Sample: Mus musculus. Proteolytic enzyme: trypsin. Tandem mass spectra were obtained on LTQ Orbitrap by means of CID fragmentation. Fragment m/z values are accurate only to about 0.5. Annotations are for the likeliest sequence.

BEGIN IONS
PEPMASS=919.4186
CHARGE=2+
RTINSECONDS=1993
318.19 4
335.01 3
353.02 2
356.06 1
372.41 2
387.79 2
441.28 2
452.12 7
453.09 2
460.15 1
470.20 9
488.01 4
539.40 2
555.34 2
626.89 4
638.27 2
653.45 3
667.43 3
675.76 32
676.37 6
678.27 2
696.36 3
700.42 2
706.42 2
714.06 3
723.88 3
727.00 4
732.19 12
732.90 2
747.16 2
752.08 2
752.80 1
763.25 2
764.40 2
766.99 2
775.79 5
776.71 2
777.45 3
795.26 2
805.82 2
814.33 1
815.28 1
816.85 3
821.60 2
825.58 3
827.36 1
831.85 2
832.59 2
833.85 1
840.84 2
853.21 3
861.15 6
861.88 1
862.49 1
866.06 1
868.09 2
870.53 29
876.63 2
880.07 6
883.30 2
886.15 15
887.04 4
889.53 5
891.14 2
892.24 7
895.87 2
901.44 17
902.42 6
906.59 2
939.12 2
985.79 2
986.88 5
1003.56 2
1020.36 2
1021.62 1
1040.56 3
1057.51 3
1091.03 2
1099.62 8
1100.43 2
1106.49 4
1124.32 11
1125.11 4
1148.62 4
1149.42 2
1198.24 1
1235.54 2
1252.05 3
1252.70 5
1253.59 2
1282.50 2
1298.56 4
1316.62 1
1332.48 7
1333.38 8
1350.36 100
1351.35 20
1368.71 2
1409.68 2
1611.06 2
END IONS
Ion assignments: y4-H3PO4 441.28, b5-H2O 470.20, y5-H3PO4 555.34, y5 653.45, y11^2+ 675.76, b7-H2O 696.36, y13-H3PO4^2+ 727.00, y12^2+ 732.19, y6-NH3 764.40, y14^2+ 825.58, precursor-H3PO4^2+ 870.53, a9 901.44, b10-NH3 1040.56, b10 1057.51, y9-H2O 1106.49, y9 1124.32, y11-H3PO4 1252.70, b12-NH3 1282.50, y11-H2O 1332.48, y11 1350.36, y11 13C 1351.35, b13-H3PO4 1368.71
Call: TSVSLPESQQQNS[Phospho]PQK (firm)
PTMs: phosphorylation on S13 | Monoisotopic mass: 1836.8255 Da | Error: -1.5 ppm | Explained intensity: 55% | Bonds covered: 6 of 15 | Precursor neutral mass: 1836.823 Da